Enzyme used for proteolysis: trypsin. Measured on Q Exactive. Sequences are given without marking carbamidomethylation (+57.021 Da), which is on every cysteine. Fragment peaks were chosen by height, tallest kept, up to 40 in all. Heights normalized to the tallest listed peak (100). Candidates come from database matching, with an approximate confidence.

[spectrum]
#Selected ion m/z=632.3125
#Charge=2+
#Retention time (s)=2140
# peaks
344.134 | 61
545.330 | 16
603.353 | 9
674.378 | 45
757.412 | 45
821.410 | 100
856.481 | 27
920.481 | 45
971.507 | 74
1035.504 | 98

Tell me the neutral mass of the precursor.
1262.610 Da, where the mass equals 2 times (m/z − 1.00728).

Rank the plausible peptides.
DLDVM(+15.99)EELGVK, almost certain, 99%

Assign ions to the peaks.
545.330 -> y5, 674.378 -> y6, 821.410 -> y7, 920.481 -> y8, 1035.504 -> y9, 757.412 -> y7-CH4SO, 856.481 -> y8-CH4SO, 971.507 -> y9-CH4SO

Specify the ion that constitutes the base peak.
It is y7 at m/z 821.410: the last 7 residues (MEELGVK), charge 1+.

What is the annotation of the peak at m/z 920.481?
The ion at m/z 920.481 is y8, corresponding to the last 8 residues (VMEELGVK), charge 1+.